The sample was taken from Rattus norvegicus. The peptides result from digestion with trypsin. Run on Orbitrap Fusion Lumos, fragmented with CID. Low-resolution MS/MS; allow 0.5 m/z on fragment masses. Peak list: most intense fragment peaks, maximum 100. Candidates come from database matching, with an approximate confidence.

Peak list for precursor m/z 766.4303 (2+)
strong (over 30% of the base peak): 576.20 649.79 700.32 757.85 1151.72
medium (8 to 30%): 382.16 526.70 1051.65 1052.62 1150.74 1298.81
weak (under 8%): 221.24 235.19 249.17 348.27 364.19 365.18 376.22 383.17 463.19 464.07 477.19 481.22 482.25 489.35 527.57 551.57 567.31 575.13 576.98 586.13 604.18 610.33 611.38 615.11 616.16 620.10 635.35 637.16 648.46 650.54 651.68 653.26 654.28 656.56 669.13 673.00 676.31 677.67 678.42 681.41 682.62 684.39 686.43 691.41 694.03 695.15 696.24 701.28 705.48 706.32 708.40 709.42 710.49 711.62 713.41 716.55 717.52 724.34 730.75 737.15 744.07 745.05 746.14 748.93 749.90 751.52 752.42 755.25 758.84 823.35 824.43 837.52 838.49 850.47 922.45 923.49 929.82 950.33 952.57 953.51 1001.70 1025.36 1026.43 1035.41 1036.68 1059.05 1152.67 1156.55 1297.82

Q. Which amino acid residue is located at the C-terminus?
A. Aspartate, written D.

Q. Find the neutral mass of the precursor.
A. 1530.846 Da, where the mass equals 2 times (m/z − 1.00728).

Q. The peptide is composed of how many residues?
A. Length: 12 residues.

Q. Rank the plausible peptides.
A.
* (+229.16)-GPLLVQDVVFTD: almost certain

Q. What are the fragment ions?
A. y2+ at 235.19, y3+ at 382.16, y4+ at 481.22, y7+ at 823.35, y8+ at 922.45, b4+ at 610.33, b5+ at 709.42, b8+ at 1051.65, b9+ at 1150.74, b10+ at 1297.82, y3-H2O+ at 364.19, y4-H2O+ at 463.19, b5-H2O+ at 691.41, precursor-H2O++ at 757.85, y3-H2O+ M+1 at 365.18, y3+ M+1 at 383.17, y4-H2O+ M+1 at 464.07

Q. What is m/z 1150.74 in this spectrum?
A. That peak, m/z 1150.74, is b9+: the first 9 residues (GPLLVQDVV), charge 1+.

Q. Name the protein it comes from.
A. Catalase (Cat, P04762), residues 48 to 59 (other genes whose proteins hold it: 1).

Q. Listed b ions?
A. b4, b5, b8, b9 and b10.